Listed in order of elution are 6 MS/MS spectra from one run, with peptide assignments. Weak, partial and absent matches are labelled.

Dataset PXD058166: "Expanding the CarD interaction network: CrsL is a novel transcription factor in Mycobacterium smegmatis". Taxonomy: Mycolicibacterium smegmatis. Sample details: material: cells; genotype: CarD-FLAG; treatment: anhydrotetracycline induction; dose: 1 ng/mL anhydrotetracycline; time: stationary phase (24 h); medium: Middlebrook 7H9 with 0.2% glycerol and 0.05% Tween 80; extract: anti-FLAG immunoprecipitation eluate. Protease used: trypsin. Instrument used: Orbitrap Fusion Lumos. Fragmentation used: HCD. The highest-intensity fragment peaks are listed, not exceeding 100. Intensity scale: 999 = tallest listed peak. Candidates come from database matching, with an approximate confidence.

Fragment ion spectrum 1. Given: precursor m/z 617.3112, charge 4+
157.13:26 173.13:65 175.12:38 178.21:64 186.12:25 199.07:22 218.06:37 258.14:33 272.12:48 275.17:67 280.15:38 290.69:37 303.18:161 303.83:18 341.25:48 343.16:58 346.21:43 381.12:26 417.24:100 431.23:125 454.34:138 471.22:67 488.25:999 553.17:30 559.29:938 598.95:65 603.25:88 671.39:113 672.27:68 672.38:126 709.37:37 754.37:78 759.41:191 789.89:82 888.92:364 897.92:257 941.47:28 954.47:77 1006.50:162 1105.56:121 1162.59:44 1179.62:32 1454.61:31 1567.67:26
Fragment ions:
175.12 y1+
186.12 GK internal
218.06 C(cam)G internal
272.12 GDV internal
280.15 y6++
303.18 y3+
341.25 b3+
381.12 C(cam)GY internal
431.23 y4+
454.34 b4+
471.22 y5-NH3+
488.25 y5+
559.29 y6+
598.95 b17+++
671.39 b6+
672.38 y7+
754.37 b14++
759.41 y8+
789.89 b15++
888.92 b17-H2O++
897.92 b17++
941.47 y10-H2O+
954.47 b18++
1006.50 b9+
1105.56 b10+
1162.59 b11+
Peptide candidates:
* KVLIC(cam)GYGDVGKGC(cam)AESLAGQGAR [secure]

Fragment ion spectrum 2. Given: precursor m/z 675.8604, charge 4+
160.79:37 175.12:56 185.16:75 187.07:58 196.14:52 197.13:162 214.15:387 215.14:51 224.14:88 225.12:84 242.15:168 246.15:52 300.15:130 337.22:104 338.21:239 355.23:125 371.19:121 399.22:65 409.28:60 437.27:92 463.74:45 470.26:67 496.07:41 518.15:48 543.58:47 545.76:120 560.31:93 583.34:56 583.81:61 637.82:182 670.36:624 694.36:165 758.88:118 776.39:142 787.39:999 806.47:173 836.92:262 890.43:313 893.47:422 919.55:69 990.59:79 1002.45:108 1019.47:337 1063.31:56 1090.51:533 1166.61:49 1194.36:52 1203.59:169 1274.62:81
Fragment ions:
175.12 y1+
215.14 a2+
225.12 b2-H2O+
246.15 y2+
300.15 b3+
399.22 b4+
583.81 y12++
1166.61 y12+
Peptide candidates:
* ELGVDPAKVNVNGGAIAIGHPIGMSGAR [uncertain]

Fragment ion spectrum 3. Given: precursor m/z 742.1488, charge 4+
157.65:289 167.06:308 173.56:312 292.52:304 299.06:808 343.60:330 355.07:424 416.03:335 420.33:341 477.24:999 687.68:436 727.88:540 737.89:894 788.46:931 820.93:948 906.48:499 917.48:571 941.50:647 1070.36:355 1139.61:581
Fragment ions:
477.24 y5+
727.88 y14++
737.89 precursor-NH3++++
788.46 y8+
820.93 y16++
941.50 y19++
1139.61 y11+
Peptide candidates:
* QPFQQVIKDAGISVSDIDHVVLVGGSTR [uncertain]

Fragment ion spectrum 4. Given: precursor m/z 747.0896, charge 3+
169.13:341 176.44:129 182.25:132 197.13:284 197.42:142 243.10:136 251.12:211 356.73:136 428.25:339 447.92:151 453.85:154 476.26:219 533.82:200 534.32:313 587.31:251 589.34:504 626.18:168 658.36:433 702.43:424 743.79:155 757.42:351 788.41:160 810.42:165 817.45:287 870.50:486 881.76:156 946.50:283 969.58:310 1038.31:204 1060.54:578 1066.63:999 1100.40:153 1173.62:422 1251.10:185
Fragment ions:
169.13 PV-CO internal
197.13 PV internal
428.25 y4+
476.26 b5+
533.82 y10++
587.31 b11++
589.34 b6+
658.36 y6+
702.43 b7+
757.42 y7+
817.45 b8+
870.50 y8+
946.50 b9+
969.58 y9+
1060.54 b10+
1066.63 y10+
1173.62 b11+
Peptide candidates:
* HGPIALIDENLPVIVVMPSPK [secure]

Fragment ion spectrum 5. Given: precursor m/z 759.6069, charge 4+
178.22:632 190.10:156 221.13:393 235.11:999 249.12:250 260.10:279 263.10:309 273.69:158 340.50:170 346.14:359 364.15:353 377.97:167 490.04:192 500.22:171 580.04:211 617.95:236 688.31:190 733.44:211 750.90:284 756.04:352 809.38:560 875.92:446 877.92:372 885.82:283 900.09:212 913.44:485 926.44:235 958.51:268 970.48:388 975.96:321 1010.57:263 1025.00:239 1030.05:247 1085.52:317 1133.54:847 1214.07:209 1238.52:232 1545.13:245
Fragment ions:
235.11 a2+
263.10 b2+
346.14 b3-H2O+
364.15 b3+
756.04 y20+++
809.38 y21+++
877.92 y15++
913.44 y16++
1133.54 y20++
1238.52 y10+
Peptide candidates:
* DFTFVC(cam)PTEIAAFGKLNEDFEDRDAK [probable]

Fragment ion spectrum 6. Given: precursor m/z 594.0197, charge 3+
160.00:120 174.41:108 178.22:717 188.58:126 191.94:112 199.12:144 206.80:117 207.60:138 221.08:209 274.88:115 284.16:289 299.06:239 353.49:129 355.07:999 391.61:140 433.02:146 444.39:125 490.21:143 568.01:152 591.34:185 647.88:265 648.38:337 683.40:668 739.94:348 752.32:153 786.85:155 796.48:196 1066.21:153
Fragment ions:
284.16 b3-H2O+
591.34 y11++
647.88 y12++
648.38 y12++ isotope
683.40 y13++
739.94 y14++
796.48 y15++
Peptide candidates:
* STLLALVAGLLRPDQGR [probable]